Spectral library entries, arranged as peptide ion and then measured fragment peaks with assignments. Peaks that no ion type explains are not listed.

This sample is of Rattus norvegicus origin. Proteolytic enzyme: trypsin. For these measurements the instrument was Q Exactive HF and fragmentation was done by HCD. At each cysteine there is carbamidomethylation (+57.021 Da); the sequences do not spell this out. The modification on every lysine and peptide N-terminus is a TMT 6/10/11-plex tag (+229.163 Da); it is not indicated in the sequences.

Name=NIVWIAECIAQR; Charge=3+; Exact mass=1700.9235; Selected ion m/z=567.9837
#m/z	rel. int.	label
102.055	10	immonium E
133.043	10	immonium C(cam)
157.134	4	int. IA-CO
159.092	59	immonium W
173.092	6	int. AE-CO
175.119	29	y1
185.129	5	int. IA
201.087	6	int. AE
230.170	18	whole tag
286.152	7	y2-NH3
303.178	11	y2
344.213	12	b1
357.190	4	y3-NH3
361.116	7	int. AEC
374.215	28	y3
429.302	9	a2
457.298	45	b2
487.301	19	y4
556.367	100	b3
647.331	37	y5
714.447	7	a4
742.448	80	b4
776.376	46	y6
847.409	74	y7
855.534	18	b5
960.488	14	y8
1146.572	5	y9
$$$$
Confidence in the match: 99%

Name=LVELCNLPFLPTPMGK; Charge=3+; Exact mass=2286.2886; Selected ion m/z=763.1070
#m/z	rel. int.	label
102.056	5	immonium E
104.054	12	immonium M
120.081	25	immonium F
133.043	9	immonium C(cam)
171.113	9	int. PT-CO
183.150	7	int. LP-CO
199.108	11	int. PT
211.145	12	int. LP
217.134	29	int. PF-CO
230.171	22	whole tag
245.129	34	int. PF
275.082	9	int. CN
331.197	26	y4 2+
358.214	15	int. LPF
376.276	37	y1
430.250	5	y6 2+
433.299	22	y2
442.324	7	b2
564.333	10	y3
571.367	21	b3
661.392	60	y4
684.449	23	b4
841.479	9	y6-H2O
844.474	16	b5
859.493	100	y6
958.524	58	b6
1043.607	11	a7
1071.613	57	b7
1216.698	14	y9
1315.721	9	b9
1316.715	11	b9 M+1
$$$$
Confidence in the match: 99%

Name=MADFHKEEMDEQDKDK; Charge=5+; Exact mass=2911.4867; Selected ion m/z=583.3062
#m/z	rel. int.	label
110.072	43	immonium H
120.081	11	immonium F
230.171	46	whole tag
285.134	13	int. FH
376.275	19	y1
396.891	12	b6 3+
416.204	10	b5 2+
424.785	21	y3 2+
439.906	10	b7 3+
440.242	11	b7 3+ M+1
482.298	12	y4 2+
482.921	20	b8 3+
491.308	5	y2
547.275	100	b3
564.944	11	b10 3+
579.705	13	parent-H2O 5+
579.906	14	parent-NH3 5+
588.322	6	int. DKD
610.851	21	y6 2+
659.858	5	y7-NH3 2+
668.364	32	y7 2+
694.344	31	b4
694.705	36	y11 3+
733.884	24	y8 2+
789.903	6	y9-NH3 2+
798.408	12	y9 2+
846.919	5	b10 2+
862.927	18	y10 2+
$$$$
Confidence in the match: 99%

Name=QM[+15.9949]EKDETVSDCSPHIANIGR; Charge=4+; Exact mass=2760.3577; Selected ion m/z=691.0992
#m/z	rel. int.	label
110.071	9	immonium H
133.042	7	immonium C(cam)
175.118	10	y1
207.124	13	int. PH-CO
230.169	10	whole tag
232.141	12	y2
235.119	17	int. PH
330.234	5	a1
390.728	17	y7 2+
439.254	43	y8 2+
459.266	12	y4
530.306	73	y5
553.795	17	b5 2+
562.785	30	y10 2+
618.315	9	b6 2+
643.390	58	y6
659.833	7	b7-H2O 2+
663.818	5	y12 2+
668.836	11	b7 2+
675.099	80	parent-CH4SO 4+
675.348	100	parent-CH4SO 4+ M+1
706.992	11	b14 3+
718.382	17	b8 2+
761.887	5	b9 2+
780.449	25	y7
819.407	29	b10 2+
877.505	31	y8
899.411	10	b11 2+
933.920	8	b12-H2O 2+
942.945	21	b12 2+
964.518	6	y9
1124.546	5	y10
$$$$
Confidence in the match: 99%

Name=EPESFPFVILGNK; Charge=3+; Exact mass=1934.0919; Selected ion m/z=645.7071
#m/z	rel. int.	label
102.055	6	immonium E
120.081	36	immonium F
199.180	4	int. IL-CO
217.134	18	int. FP-CO
227.176	3	int. IL
230.171	24	whole tag
245.129	19	int. FP
344.198	11	int. PFV
359.213	7	b1
376.276	28	y1
490.320	20	y2
530.315	6	y3-NH3
547.341	100	y3
585.308	5	b3
654.330	9	b4-H2O
660.426	42	y4
672.338	14	b4
773.514	18	y5
791.417	7	a5
801.394	10	b5-H2O
819.406	71	b5
872.581	4	y6
1035.542	5	a7
1063.532	30	b7
1162.601	18	b8
1275.673	3	b9
$$$$
Confidence in the match: 99%